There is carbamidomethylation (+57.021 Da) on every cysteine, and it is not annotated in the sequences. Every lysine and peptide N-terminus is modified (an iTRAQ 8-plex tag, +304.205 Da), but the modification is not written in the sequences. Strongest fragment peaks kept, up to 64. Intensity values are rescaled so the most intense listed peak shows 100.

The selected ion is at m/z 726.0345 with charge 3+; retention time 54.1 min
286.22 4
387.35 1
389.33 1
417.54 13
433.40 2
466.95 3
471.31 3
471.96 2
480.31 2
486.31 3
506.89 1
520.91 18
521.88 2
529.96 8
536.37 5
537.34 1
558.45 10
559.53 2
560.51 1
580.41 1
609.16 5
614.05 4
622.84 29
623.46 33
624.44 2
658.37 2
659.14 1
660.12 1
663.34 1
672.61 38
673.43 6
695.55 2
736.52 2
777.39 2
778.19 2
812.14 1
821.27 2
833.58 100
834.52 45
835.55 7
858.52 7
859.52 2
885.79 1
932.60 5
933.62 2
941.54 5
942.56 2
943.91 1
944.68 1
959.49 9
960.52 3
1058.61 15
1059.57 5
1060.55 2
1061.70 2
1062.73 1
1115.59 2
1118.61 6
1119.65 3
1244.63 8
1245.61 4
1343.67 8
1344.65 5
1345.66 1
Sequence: QM(+15.99)DYTVGEVPISFVDR
Reliability: 0.99
PTMs: oxidation on M2; Elemental formula: C89[13C]7H150N23[15N]O31S; Calculated mass: 2175.0825 Da; Bond coverage: 10 of 15; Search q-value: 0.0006; Residues whose order the peaks leave open: M2-Y4, F13-R16
Peak labels: y7^2 (417.54) | b1 (433.40) | y8^2 (466.95) | b5^2 (480.31) | b6-H2O^2 (520.91) | y4 (536.37) | y4 M+1 (537.34) | b7^2 (558.45) | b8-H2O^2 (614.05) | b8^2 (622.84) | y5 (623.46) | y5 M+1 (624.44) | b9^2 (672.61) | y6 (736.52) | b12^2 (821.27) | y7 (833.58) | y7 M+1 (834.52) | b4 (858.52) | b4 M+1 (859.52) | y8 (932.60) | y8 M+1 (933.62) | b5-H2O (941.54) | b5-H2O M+1 (942.56) | b5 (959.49) | b5 M+1 (960.52) | b6 (1058.61) | b6 M+1 (1059.57) | y10 (1118.61) | y10 M+1 (1119.65) | b8 (1244.63) | b8 M+1 (1245.61) | b9 (1343.67) | b9 M+1 (1344.65)

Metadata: This sample is of Rattus rattus origin. Proteins were digested with trypsin. Measured on LTQ Orbitrap Velos (CID). Fragments were measured at unit resolution, so match them within 0.5 m/z.